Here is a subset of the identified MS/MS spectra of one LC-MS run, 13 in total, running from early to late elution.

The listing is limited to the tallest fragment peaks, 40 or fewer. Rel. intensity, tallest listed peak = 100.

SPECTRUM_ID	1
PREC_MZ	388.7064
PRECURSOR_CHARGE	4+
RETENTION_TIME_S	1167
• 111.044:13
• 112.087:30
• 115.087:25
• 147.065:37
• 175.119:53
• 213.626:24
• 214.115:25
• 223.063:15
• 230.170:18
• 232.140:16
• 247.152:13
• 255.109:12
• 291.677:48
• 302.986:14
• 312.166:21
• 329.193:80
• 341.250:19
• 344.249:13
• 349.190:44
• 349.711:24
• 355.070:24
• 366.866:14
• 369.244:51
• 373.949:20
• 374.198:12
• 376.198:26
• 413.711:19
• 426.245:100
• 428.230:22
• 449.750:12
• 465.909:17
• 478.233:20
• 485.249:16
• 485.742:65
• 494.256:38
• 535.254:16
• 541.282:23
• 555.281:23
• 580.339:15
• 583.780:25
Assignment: [+229.1629]-RPNEEDRPPGR
Match probability: 99%
Intensity explained: 60%
Backbone bonds with an ion: 10 of 10
Protein match: Junctional sarcoplasmic reticulum protein 1 (JSRP1, A0A3Q2L7Y3)
Position in protein: 306-316
Species: Equus caballus
Order taken from the database: none
Peak assignments:
imm. R-NH3: 112.09
y1: 175.12
y4++: 213.63
tag ion: 230.17
y2: 232.14
y5++: 291.68
y3-NH3: 312.17
y3: 329.19
y6++: 349.19
b7+++: 376.20
y7++: 413.71
y4: 426.25
b5++: 428.23
y8++: 478.23
b6++: 485.74
y9++: 535.25
b7-NH3++: 555.28
b3-NH3: 580.34
y10++: 583.78

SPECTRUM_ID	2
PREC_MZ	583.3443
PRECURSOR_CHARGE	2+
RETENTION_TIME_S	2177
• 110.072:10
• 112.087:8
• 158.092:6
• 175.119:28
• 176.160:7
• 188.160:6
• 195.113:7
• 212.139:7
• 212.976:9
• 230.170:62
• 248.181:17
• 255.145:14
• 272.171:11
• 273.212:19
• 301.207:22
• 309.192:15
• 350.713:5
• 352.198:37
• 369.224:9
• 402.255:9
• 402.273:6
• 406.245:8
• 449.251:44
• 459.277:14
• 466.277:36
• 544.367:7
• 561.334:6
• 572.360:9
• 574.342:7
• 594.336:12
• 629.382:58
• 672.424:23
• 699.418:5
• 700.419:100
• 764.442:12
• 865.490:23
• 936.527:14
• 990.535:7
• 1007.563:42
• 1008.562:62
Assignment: [+229.1629]-ATGLGAPPPR
Match probability: 99%
Intensity explained: 72%
Backbone bonds with an ion: 9 of 9
Protein match: Synemin (SYNM, A0A9L0S1K2)
Position in protein: 170-179
Species: Equus caballus
Order taken from the database: none
Peak assignments:
imm. R-NH3: 112.09
y1-NH3: 158.09
y1: 175.12
int PP: 195.11
tag ion: 230.17
y2-NH3: 255.15
y2: 272.17
a1: 273.21
b1: 301.21
y3-NH3: 352.20
y3: 369.22
b2: 402.26
y4-NH3: 449.25
b3: 459.28
y4: 466.28
a4: 544.37
b4: 572.36
p-H2O++: 574.34
y6: 594.34
b5: 629.38
a6: 672.42
b6: 700.42
y8: 764.44
y9: 865.49

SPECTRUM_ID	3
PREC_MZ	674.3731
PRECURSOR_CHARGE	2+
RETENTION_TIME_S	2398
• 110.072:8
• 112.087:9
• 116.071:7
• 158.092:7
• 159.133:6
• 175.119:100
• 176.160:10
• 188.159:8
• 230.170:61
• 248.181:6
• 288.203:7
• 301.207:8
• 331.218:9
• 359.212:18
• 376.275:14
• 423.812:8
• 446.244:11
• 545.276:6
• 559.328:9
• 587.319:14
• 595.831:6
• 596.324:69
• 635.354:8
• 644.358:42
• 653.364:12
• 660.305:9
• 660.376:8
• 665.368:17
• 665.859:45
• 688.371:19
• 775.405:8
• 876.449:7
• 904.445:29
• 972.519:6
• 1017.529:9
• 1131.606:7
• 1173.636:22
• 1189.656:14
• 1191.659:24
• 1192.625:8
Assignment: [+229.1629]-ESIESEIRR
Match probability: 99%
Intensity explained: 59%
Backbone bonds with an ion: 8 of 8
Protein match: Transitional endoplasmic reticulum ATPase (VCP, A0A3Q2HWP9)
Position in protein: 701-709
Species: Equus caballus
Order taken from the database: none
Peak assignments:
imm. R-NH3: 112.09
y1-NH3: 158.09
y1: 175.12
tag ion: 230.17
y2: 331.22
b1: 359.21
b2: 446.24
b3: 559.33
b8++: 587.32
y5: 660.38
p-H2O++: 665.37
p-NH3++: 665.86
b4: 688.37
b5: 775.41
a6: 876.45
b6: 904.45
y8-NH3: 972.52
b7: 1017.53
b8: 1173.64

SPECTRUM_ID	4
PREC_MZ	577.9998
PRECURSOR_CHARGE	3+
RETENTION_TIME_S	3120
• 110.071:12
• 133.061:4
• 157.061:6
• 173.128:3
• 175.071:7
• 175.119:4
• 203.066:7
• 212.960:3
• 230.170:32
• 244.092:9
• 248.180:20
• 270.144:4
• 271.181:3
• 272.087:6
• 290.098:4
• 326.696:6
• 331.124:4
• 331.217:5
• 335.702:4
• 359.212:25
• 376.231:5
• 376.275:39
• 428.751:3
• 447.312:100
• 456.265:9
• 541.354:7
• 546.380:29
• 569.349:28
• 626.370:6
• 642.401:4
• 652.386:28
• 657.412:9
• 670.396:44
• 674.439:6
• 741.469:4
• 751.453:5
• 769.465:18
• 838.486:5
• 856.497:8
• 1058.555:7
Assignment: [+229.1629]-EPITVSSDQVAK[+229.1629]
Match probability: 99%
Intensity explained: 85%
Backbone bonds with an ion: 10 of 11
Order taken from the database: S7-D8
Peak assignments:
int SS-H2O: 157.06
int SS: 175.07
int SD: 203.07
tag ion: 230.17
int DQ: 244.09
int SSD-H2O: 272.09
int SSD: 290.10
int SDQ: 331.12
a1: 331.22
b1: 359.21
y1: 376.28
y2: 447.31
b2: 456.27
a3: 541.35
y3: 546.38
b3: 569.35
a4: 642.40
b4-H2O: 652.39
y4-NH3: 657.41
b4: 670.40
y4: 674.44
a5: 741.47
b5-H2O: 751.45
b5: 769.47
b6-H2O: 838.49
b6: 856.50
b8: 1058.56

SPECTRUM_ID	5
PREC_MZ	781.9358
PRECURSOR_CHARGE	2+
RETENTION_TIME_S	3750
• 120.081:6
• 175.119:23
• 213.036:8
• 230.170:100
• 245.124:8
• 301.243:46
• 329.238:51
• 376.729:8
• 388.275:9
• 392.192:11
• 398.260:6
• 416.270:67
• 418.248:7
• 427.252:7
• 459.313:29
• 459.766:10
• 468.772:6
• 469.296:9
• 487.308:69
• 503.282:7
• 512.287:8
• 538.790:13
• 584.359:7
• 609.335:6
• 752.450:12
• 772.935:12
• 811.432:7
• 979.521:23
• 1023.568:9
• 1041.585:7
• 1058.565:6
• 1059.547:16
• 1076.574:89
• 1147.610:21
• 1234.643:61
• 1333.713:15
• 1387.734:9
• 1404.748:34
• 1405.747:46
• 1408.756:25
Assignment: [+229.1629]-VSAPPATTSIFSR
Match probability: 99%
Intensity explained: 79%
Backbone bonds with an ion: 8 of 12
Protein match: Synaptopodin (SYNPO, A0A3Q2HD71)
Position in protein: 403-415
Species: Equus caballus
Order taken from the database: P5-A6, I10-S12
Peak assignments:
imm. F: 120.08
y1: 175.12
tag ion: 230.17
y2-NH3: 245.12
a1: 301.24
b1: 329.24
a2: 388.28
y3-NH3: 392.19
b2-H2O: 398.26
b2: 416.27
a3: 459.31
b3-H2O: 469.30
b3: 487.31
y10++: 538.79
b4: 584.36
y5: 609.34
b6: 752.45
p-H2O++: 772.94
y7: 811.43
y9: 979.52
b9-H2O: 1023.57
b9: 1041.59
y10-H2O: 1058.57
y10-NH3: 1059.55
y10: 1076.57
y11: 1147.61
y12: 1234.64

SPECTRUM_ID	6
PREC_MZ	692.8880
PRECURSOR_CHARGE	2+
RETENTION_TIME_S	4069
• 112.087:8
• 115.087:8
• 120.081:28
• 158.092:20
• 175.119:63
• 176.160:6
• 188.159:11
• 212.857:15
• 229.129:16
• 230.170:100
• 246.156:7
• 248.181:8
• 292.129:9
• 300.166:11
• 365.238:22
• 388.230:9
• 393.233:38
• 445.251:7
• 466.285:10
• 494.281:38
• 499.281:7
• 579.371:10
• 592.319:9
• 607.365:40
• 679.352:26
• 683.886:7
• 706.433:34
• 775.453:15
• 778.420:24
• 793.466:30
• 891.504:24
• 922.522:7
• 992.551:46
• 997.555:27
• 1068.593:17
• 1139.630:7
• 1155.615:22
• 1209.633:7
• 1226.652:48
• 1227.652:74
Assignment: [+229.1629]-YTLVSFGAAAR
Match probability: 99%
Intensity explained: 78%
Backbone bonds with an ion: 10 of 10
Protein match: Synaptopodin 2-like protein (SYNPO2L, F7DZH1)
Position in protein: 354-364
Species: Equus caballus
Order taken from the database: none
Peak assignments:
imm. R-NH3: 112.09
imm. F: 120.08
y1-NH3: 158.09
y1: 175.12
y2-NH3: 229.13
tag ion: 230.17
y2: 246.16
int SFG: 292.13
y3-NH3: 300.17
a1: 365.24
y4: 388.23
b1: 393.23
y5: 445.25
a2: 466.29
b2: 494.28
a3: 579.37
y6: 592.32
b3: 607.37
y7: 679.35
p-H2O++: 683.89
b4: 706.43
b5-H2O: 775.45
y8: 778.42
b5: 793.47
y9: 891.50
b6-H2O: 922.52
y10: 992.55
b7: 997.56
b8: 1068.59
b9: 1139.63

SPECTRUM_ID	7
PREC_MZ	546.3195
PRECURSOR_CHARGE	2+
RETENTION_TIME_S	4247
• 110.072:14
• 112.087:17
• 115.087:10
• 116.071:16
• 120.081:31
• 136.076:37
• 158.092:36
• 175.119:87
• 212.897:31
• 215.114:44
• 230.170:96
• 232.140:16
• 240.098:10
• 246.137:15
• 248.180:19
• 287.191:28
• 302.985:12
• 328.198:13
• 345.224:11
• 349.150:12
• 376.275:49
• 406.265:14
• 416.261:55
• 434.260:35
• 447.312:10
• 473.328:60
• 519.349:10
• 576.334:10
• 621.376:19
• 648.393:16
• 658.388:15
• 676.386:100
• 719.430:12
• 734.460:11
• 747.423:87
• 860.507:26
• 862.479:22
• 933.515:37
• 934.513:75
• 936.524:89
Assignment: [+229.1629]-GFLEALGR
Match probability: 99%
Intensity explained: 57%
Backbone bonds with an ion: 6 of 7
Protein match: 5'-nucleotidase, cytosolic IA (NT5C1A, A0A9L0S8Q7)
Position in protein: 249-256
Species: Equus caballus
Order taken from the database: L3-E4
Peak assignments:
imm. R-NH3: 112.09
imm. F: 120.08
y1-NH3: 158.09
y1: 175.12
y2-NH3: 215.11
tag ion: 230.17
y2: 232.14
b1: 287.19
y3-NH3: 328.20
y3: 345.22
a2: 406.27
y4: 416.26
b2: 434.26
a3: 519.35
a4: 648.39
y6: 658.39
b4: 676.39
a5: 719.43
b5: 747.42
b6: 860.51

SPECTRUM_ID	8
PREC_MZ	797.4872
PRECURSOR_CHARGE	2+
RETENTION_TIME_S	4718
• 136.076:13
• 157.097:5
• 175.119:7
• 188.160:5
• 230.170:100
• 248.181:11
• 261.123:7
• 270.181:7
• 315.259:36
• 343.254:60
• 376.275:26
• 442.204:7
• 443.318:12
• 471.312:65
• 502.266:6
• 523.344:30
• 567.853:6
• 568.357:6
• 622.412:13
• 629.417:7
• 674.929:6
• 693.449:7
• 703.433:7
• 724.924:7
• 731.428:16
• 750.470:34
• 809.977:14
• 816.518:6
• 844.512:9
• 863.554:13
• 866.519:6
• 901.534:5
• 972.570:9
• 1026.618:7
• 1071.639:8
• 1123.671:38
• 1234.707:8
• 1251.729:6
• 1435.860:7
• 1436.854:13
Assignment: [+229.1629]-IQPYIGAVFK[+229.1629]
Match probability: 99%
Intensity explained: 82%
Backbone bonds with an ion: 9 of 9
Protein match: Enoyl reductase (ER) domain-containing protein (LOC100062369, F7CZS1)
Position in protein: 316-325
Species: Equus caballus
Order taken from the database: none
Peak assignments:
imm. Y: 136.08
tag ion: 230.17
int PY: 261.12
a1: 315.26
b1: 343.25
y1: 376.28
a2: 443.32
b2: 471.31
int QPYI: 502.27
y2: 523.34
y3: 622.41
y4: 693.45
a4: 703.43
b4: 731.43
y5: 750.47
a5: 816.52
b5: 844.51
y6: 863.55
b6: 901.53
b7: 972.57
y7: 1026.62
b8: 1071.64
y8: 1123.67
y9-NH3: 1234.71
y9: 1251.73

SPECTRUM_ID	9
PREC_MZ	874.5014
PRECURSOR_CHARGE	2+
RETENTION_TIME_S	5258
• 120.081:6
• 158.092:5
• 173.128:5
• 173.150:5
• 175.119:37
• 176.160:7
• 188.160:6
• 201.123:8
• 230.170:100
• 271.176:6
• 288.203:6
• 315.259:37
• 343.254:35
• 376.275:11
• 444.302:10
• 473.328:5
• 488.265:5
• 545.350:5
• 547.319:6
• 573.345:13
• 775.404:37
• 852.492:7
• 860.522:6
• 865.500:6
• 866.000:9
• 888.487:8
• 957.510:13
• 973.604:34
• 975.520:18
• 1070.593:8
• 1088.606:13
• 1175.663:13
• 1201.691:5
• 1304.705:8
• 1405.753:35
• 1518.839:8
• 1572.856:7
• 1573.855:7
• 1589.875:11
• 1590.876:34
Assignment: [+229.1629]-ITESDLSLLTASIR
Match probability: 99%
Intensity explained: 80%
Backbone bonds with an ion: 10 of 13
Protein match: Filamin C (FLNC, A0A3Q2HZB0)
Position in protein: 2134-2147
Species: Equus caballus
Order taken from the database: S4-D5, T10-S12
Peak assignments:
y1-NH3: 158.09
int LS-CO: 173.13
y1: 175.12
int LS: 201.12
tag ion: 230.17
y2-NH3: 271.18
y2: 288.20
a1: 315.26
b1: 343.25
b2: 444.30
a3: 545.35
y5: 547.32
b3: 573.35
b5: 775.40
y8: 860.52
p-H2O++: 865.50
p-H2O++ isotope: 866.00
b6: 888.49
b7-H2O: 957.51
y9: 973.60
b7: 975.52
b8-H2O: 1070.59
b8: 1088.61
y11: 1175.66
b9: 1201.69
y12: 1304.71
y13: 1405.75

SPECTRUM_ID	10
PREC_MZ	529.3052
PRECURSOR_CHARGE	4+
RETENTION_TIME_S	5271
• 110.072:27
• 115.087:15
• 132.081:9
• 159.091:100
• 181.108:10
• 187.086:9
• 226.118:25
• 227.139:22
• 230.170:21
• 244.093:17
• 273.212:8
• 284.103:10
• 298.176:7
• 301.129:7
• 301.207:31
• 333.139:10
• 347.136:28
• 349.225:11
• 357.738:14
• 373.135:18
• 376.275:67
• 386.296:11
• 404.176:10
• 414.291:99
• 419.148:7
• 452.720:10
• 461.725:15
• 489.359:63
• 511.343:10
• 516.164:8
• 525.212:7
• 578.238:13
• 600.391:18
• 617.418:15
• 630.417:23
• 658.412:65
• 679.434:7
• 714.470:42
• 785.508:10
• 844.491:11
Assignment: [+229.1629]-ALPFWNEEIAPQIK[+229.1629]
Match probability: 99%
Intensity explained: 75%
Backbone bonds with an ion: 10 of 13
Protein match: Phosphoglycerate mutase (PGAM2, A0A9L0TKB5)
Position in protein: 163-176
Species: Equus caballus
Order taken from the database: N6-I9
Peak assignments:
imm. W: 159.09
int PQ: 226.12
tag ion: 230.17
int NE: 244.09
a1: 273.21
int WN: 301.13
b1: 301.21
y4-NH3++: 349.23
y4++: 357.74
int NEE: 373.14
y1: 376.28
a2: 386.30
b2: 414.29
y2: 489.36
b3: 511.34
y3-NH3: 600.39
y3: 617.42
a4: 630.42
b4: 658.41
y4: 714.47
y5: 785.51
b5: 844.49

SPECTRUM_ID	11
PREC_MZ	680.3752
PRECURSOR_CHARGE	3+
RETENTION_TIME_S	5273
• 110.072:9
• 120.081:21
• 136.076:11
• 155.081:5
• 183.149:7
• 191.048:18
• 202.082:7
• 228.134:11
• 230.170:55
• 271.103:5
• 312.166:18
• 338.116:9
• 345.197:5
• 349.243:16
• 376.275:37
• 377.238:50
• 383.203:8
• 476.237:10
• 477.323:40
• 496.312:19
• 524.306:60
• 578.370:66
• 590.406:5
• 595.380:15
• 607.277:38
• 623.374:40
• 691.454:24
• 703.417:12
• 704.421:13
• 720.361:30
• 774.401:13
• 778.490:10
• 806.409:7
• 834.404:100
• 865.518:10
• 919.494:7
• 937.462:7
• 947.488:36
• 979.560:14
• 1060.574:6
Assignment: [+229.1629]-DMMLNIINSSITTK[+229.1629]
Match probability: 99%
Intensity explained: 59%
Backbone bonds with an ion: 13 of 13
Order taken from the database: none
Peak assignments:
int NS: 202.08
int LN: 228.13
tag ion: 230.17
b1: 345.20
y1: 376.28
b2: 476.24
y2: 477.32
y3: 578.37
b3: 607.28
y4: 691.45
b4: 720.36
y5: 778.49
a5: 806.41
b5: 834.40
y6: 865.52
a6: 919.49
b6: 947.49
y7: 979.56
b7: 1060.57

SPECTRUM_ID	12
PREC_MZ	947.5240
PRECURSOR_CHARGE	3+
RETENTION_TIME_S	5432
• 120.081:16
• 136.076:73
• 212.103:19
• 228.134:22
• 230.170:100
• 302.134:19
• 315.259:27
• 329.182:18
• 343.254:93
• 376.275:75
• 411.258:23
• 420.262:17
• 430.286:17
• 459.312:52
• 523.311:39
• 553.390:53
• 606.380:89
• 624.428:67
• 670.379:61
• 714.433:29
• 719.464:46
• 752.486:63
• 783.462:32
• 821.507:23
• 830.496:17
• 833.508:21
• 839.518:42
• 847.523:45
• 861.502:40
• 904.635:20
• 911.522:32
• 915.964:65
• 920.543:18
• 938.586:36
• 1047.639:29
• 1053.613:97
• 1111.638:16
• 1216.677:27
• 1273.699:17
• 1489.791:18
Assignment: [+229.1629]-LPLAQSVDYGTNLQTVQLFM[+15.9949]K[+229.1629]
Match probability: 99%
Intensity explained: 81%
Backbone bonds with an ion: 15 of 20
Protein match: Spectrin beta chain (SPTB, A0A3Q2HTV6)
Position in protein: 1498-1518
Species: Equus caballus
Order taken from the database: P2-L3, T11-Q14, T15-V16
Peak assignments:
imm. F: 120.08
imm. Y: 136.08
int NL: 228.13
tag ion: 230.17
int SVD: 302.13
a1: 315.26
int TNL: 329.18
b1: 343.25
y1: 376.28
y2-CH4SO: 459.31
y2: 523.31
b3: 553.39
y3-CH4SO: 606.38
b4: 624.43
y3: 670.38
y4-CH4SO: 719.46
b5: 752.49
y4: 783.46
b6-H2O: 821.51
b6: 839.52
y5-CH4SO: 847.52
y5: 911.52
b7: 938.59
y7-CH4SO: 1047.64
b8: 1053.61
y7: 1111.64
b9: 1216.68
b10: 1273.70

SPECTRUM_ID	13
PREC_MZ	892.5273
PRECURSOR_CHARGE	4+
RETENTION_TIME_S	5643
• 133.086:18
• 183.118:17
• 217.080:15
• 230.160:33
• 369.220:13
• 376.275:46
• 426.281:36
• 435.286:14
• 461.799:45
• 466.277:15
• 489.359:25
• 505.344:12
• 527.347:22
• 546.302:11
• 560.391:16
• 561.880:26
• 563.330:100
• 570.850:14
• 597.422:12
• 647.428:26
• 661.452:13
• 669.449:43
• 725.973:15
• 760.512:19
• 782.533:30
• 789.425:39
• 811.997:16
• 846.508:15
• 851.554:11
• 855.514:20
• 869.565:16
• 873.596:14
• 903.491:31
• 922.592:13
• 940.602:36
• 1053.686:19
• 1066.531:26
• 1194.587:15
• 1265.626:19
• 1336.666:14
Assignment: [+229.1629]-K[+229.1629]VPILLAQEGDSLQQLNDSSVIISALK[+229.1629]
Match probability: 90%
Intensity explained: 25%
Backbone bonds with an ion: 11 of 26
Protein match: Prostaglandin E synthase 2 (A0A9L0RCU6)
Position in protein: 119-145
Species: Equus caballus
Order taken from the database: K1-A7, G10-D11, L13-V21
Peak assignments:
y1: 376.28
y2: 489.36
y3: 560.39
b7++: 597.42
y4: 647.43
b8++: 661.45
b9++: 725.97
y5: 760.51
b11++: 812.00
b12-H2O++: 846.51
b12++: 855.51
y6: 873.60

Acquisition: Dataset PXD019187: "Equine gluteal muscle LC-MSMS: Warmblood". The sample is from Equus caballus. Sample conditions: strain: Warmblood; material: gluteus medius muscle; mixed groups: myofibrillar myopathy and control horses in one TMT10 set; extract: RIPA buffer protein extract, tryptic peptides. Protein digestion was performed with trypsin. Instrument used: Q Exactive HF.